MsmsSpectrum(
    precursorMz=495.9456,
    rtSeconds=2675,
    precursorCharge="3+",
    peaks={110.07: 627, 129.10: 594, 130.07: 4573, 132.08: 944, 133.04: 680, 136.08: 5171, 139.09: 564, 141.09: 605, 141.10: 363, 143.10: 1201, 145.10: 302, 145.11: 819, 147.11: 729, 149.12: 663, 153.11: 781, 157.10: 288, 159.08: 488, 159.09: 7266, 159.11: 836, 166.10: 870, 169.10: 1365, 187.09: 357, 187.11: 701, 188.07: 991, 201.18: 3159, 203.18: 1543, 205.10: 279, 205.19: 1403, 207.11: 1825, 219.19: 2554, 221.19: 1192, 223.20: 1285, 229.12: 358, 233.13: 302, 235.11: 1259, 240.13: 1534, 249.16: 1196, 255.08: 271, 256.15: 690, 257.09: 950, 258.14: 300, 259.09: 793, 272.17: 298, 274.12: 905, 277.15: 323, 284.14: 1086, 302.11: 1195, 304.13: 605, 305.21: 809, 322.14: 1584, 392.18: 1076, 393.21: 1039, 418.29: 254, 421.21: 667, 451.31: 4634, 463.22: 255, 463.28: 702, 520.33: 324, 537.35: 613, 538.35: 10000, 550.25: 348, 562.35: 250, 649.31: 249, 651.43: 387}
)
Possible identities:
1. VSAYIDWISK(itraq8)	0.99
Modified residues: an iTRAQ 8-plex tag on K10; Molecular formula: C63[13C]7H108N15[15N]O19; Monoisotopic mass: 1484.8182 Da; Mass error: -2.2 ppm; Explained intensity: 55%; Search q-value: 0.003; Source protein: pancreatic elastase II (Ela1, B2ZA48); Taxon: Ctenopharyngodon idella; Order not shown by the fragments: V1-S2, I5-D6
Interpreted peaks: 136.08 Imm-Y; 159.09 Imm-W; 159.11 a2; 169.10 b2-H2O; 187.11 b2; 207.11 int AY-CO; 229.12 int ID; 235.11 int AY; 240.13 b3-H2O; 249.16 int YI-CO; 258.14 b3; 274.12 int DW-CO; 277.15 int YI; 302.11 int DW; 305.21 tag ion; 322.14 int SAY; 393.21 a4; 421.21 b4; 451.31 y1; 463.22 int AYID; 520.33 y2-H2O; 538.35 y2; 649.31 b6; 651.43 y3

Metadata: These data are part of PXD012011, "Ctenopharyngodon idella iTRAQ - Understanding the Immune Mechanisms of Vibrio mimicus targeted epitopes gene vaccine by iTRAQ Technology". The specimen is from Ctenopharyngodon idella. For digestion, trypsin was used. Instrument = Q Exactive.